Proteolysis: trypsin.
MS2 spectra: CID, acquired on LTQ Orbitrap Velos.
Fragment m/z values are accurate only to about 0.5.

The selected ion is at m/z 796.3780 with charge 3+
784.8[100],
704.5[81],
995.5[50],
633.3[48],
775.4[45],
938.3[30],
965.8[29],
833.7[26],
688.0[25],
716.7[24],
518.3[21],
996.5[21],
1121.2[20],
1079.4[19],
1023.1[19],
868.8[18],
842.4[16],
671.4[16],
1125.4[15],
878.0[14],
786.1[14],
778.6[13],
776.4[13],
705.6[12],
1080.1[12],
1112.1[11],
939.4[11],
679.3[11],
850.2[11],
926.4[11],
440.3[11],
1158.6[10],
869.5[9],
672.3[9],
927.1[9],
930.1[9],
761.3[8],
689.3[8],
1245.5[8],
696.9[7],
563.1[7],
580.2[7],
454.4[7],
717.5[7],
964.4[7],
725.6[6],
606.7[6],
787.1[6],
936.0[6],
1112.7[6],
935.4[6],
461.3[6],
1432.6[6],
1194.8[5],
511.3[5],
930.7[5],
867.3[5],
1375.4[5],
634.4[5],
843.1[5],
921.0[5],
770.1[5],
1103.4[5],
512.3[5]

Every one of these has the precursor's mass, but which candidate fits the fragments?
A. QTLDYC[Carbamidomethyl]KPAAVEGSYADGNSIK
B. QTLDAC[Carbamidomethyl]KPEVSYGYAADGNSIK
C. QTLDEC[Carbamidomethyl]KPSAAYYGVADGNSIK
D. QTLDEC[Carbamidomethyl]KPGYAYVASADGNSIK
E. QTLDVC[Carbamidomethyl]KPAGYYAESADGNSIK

The answer is B.

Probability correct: 0.99
Explained peaks: y4 = 461.3 | b5-18 = 511.3 | y5 = 518.3 | y6 = 633.3 | y6 13C = 634.4 | b6-18 = 671.4 | b6-18 13C = 672.3 | b12-18(2+) = 688.0 | b6 = 689.3 | b12(2+) = 696.9 | y7 = 704.5 | y7 13C = 705.6 | b13(2+) = 725.6 | y8 = 775.4 | y8 13C = 776.4 | y15(2+) = 786.1 | b15(2+) = 842.4 | y16(2+) = 850.2 | b16(2+) = 878.0 | y17-18(2+) = 921.0 | y17(2+) = 930.1 | b17(2+) = 935.4 | y9 = 938.3 | y9 13C = 939.4 | y18(2+) = 965.8 | y10 = 995.5 | y10 13C = 996.5 | y19(2+) = 1023.1 | y20(2+) = 1079.4 | b21-18(2+) = 1112.1 | b21(2+) or y21-18(2+) = 1121.2 | y11 = 1158.6 | y12 = 1245.5 | b13-17 = 1432.6